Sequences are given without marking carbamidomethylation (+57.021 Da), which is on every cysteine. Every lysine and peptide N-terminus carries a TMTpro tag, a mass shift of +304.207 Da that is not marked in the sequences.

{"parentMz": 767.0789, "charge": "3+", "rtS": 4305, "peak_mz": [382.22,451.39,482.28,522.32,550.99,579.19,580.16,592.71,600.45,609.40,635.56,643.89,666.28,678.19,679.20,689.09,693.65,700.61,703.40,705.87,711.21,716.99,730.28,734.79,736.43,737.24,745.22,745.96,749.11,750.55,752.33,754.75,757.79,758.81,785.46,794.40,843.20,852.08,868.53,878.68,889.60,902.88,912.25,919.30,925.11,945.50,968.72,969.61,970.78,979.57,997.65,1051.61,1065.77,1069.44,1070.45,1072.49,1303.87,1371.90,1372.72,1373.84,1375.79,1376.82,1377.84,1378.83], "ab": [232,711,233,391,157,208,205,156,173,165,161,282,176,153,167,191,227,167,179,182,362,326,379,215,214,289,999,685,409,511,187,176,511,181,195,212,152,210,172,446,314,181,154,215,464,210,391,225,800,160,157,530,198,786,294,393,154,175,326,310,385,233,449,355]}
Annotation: 451.39 = y_1, 925.11 = b_15 2+, 878.68 = y_6, 522.32 = y_2, 730.28 = b_4, 711.21 = b_10 2+, 889.60 = b_14 2+, 737.24 = y_11 2+, 643.89 = y_10 2+, 382.22 = y_5 2+, 785.46 = y_12 2+, 666.28 = y_4, 600.45 = y_9 2+, 609.40 = y_3
Peptide candidates:
1) PSLQPWSASYDPGSAK [99%]
Calculated monoisotopic mass: 2298.2141 Da
Precursor mass error: +0.3 ppm
Intensity explained: 24%
Measured neutral mass: 2298.215 Da
Termini: one end was not made by the enzyme

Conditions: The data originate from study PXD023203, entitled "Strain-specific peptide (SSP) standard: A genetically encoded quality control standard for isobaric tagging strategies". The specimen is from Mus musculus. The sample: material: liver; mixed channels: liver from 8 mouse strains (129S1/SvImJ, A/J, C57BL/6J, CAST/EiJ, NOD/ShiLtJ, NZO/HlLtJ, PWK/PhJ, WSB/EiJ). Protein digestion was performed with trypsin. Fragmentation by CID; spectra measured on Orbitrap Eclipse. Fragment tolerance: 0.5 m/z.